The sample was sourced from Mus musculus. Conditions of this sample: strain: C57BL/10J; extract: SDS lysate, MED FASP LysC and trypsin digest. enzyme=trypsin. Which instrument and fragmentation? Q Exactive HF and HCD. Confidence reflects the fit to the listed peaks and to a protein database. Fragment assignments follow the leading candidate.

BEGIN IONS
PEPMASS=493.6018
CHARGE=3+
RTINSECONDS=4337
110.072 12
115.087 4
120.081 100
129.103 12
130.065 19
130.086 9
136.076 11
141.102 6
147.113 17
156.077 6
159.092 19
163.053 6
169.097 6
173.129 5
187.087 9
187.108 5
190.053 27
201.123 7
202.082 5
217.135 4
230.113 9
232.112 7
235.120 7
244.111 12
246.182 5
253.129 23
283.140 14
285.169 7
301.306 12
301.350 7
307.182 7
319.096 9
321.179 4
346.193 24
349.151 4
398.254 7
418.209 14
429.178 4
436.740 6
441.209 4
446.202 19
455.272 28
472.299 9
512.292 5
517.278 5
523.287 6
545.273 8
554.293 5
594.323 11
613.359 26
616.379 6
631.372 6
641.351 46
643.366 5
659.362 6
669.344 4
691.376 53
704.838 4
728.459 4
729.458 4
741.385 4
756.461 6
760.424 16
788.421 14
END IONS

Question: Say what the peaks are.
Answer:
- y1 +K, 147.113
- y2 +V, 246.182
- y4 +NY, 523.287
- y5 +A, 594.323
- y6 +P, 691.376
- y6(2+), 346.193
- b2 +RQ, 285.169
- b3 +I, 398.254
- b4 +G, 455.272
- b5 +W, 641.351
- b5(2+), 321.179
- b6 +F, 788.421
- y1-H2O, 129.103
- y1-NH3, 130.086
- a5, 613.359
- a6, 760.424
- PA-CO internal, 141.102
- PA internal, 169.097
- PAN internal, 283.140
- ANY internal, 349.151
- PANY internal, 446.202
- PANYV internal, 545.273
- Imm-F, 120.081
- Imm-Y, 136.076
- Imm-W, 159.092

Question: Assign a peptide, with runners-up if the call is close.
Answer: RQIGWFPANYVK 0.99

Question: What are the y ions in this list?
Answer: y1, y2, y4, y5 and y6.

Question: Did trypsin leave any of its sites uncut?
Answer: The sequence shows 1: after R1.